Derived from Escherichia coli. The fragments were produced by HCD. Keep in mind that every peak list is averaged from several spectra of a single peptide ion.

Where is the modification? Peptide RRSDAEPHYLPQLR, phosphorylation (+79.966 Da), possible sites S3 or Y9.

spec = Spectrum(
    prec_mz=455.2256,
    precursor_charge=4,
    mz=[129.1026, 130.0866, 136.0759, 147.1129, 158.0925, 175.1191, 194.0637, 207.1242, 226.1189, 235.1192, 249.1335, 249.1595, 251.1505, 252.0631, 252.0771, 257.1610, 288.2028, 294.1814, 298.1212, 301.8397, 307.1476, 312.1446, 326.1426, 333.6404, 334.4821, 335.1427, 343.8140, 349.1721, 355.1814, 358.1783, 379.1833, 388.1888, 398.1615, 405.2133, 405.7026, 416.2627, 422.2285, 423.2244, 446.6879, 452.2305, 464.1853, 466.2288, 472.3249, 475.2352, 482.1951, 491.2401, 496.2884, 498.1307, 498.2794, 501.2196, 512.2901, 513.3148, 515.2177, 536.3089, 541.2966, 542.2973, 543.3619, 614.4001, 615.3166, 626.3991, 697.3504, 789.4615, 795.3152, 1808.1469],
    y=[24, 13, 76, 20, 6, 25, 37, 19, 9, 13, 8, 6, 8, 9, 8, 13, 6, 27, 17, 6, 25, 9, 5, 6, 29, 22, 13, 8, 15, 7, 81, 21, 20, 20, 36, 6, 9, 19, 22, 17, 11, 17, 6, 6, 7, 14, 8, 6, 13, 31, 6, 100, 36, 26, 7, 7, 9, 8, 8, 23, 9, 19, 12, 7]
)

b7^2 at 446.6879, b8^2 at 515.2177 and y6 at 789.4615 can be explained by S3 but not by Y9. The modification is on S3: RRS(+79.97)DAEPHYLPQLR.

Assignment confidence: 99%
Peak identities:
mz,ion
136.0759,imm Y
158.0925,y1-17
175.1191,y1
207.1242,int. PH-28
226.1189,int. PQ
235.1192,int. PH
249.1335,b4-98^2
257.1610,y4^2
288.2028,y2
298.1212,b4^2
333.6404,b5^2
343.8140,b8^3
349.1721,b6-98^2
398.1615,b6^2
416.2627,y3
446.6879,b7^2
466.2288,b8-98^2
496.2884,y4-17
512.2901,y8^2
513.3148,y4
515.2177,b8^2
626.3991,y5
789.4615,y6
795.3152,b6